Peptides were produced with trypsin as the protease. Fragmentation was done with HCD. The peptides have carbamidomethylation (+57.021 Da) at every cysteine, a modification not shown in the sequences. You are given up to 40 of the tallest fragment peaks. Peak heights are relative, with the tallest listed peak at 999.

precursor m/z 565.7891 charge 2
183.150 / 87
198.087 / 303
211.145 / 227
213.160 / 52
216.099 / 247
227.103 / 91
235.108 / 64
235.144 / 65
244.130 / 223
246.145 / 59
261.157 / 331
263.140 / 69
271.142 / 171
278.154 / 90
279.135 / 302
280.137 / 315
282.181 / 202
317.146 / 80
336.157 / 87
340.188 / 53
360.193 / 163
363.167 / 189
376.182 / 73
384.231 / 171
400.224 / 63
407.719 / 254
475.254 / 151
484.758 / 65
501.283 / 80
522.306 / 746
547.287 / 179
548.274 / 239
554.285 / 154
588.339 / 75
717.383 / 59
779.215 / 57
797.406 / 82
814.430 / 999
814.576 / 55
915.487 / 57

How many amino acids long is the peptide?
The peptide has 10 residues.

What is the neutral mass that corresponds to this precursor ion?
It comes to 1129.564 Da, via (m/z − 1.00728) × 2.

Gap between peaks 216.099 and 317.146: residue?
The peaks are 101.047 apart, matching threonine (T) with residue mass 101.048.

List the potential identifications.
[Carbamyl]-TATPEIVDNK (very high, 99%)

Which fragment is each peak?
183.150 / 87 unassigned
198.087 / 303 b2-H2O
211.145 / 227 unassigned
213.160 / 52 int. IV
216.099 / 247 b2
227.103 / 91 int. PE
235.108 / 64 unassigned
235.144 / 65 unassigned
244.130 / 223 y2-NH3
246.145 / 59 unassigned
261.157 / 331 y2
263.140 / 69 unassigned
271.142 / 171 unassigned
278.154 / 90 unassigned
279.135 / 302 unassigned
280.137 / 315 unassigned
282.181 / 202 unassigned
317.146 / 80 b3
336.157 / 87 unassigned
340.188 / 53 int. PEI
360.193 / 163 unassigned
363.167 / 189 unassigned
376.182 / 73 y3
384.231 / 171 unassigned
400.224 / 63 unassigned
407.719 / 254 y7++
475.254 / 151 y4
484.758 / 65 y9-H2O++
501.283 / 80 unassigned
522.306 / 746 unassigned
547.287 / 179 unassigned
548.274 / 239 unassigned
554.285 / 154 int. PEIVD
588.339 / 75 y5
717.383 / 59 y6
779.215 / 57 unassigned
797.406 / 82 y7-NH3
814.430 / 999 y7
814.576 / 55 unassigned
915.487 / 57 y8

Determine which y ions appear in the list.
y2, y3, y4, y5, y6, y7 and y8.